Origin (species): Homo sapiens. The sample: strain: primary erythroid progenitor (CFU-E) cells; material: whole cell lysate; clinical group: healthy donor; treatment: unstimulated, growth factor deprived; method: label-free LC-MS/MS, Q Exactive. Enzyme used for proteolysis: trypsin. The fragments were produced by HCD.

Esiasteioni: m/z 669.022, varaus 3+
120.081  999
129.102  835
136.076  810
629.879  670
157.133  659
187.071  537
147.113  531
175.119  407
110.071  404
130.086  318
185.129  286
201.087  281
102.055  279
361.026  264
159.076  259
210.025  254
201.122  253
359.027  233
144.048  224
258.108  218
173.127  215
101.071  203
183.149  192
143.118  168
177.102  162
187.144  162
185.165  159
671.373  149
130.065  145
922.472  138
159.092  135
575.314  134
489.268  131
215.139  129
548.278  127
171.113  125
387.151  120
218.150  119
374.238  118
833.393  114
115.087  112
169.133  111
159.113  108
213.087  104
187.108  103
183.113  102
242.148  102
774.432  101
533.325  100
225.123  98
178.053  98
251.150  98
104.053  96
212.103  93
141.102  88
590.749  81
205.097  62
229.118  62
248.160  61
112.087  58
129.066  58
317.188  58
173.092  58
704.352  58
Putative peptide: DAAEASMAPPHLVLLN(deam)GVAK
Probability correct: 0.99
Elemental formula: C88H145N23O28S
From protein: T-cell acute lymphocytic leukemia protein 1 (TAL1, P17542)
Protein's organism: Homo sapiens
Observed mass: 2004.044 Da
Assigned peaks: 102.055: Imm-E | 104.053: Imm-M | 110.071: Imm-H | 129.102: y1-H2O | 130.086: y1-NH3 | 147.113: y1 | 159.076: a2 | 159.113: y3^2+ | 187.071: b2 | 201.122: y2-NH3 | 218.150: y2 | 258.108: b3 | 374.238: y4 | 387.151: b4 | 489.268: y5 | 629.879: y12^2+ | 774.432: y15^2+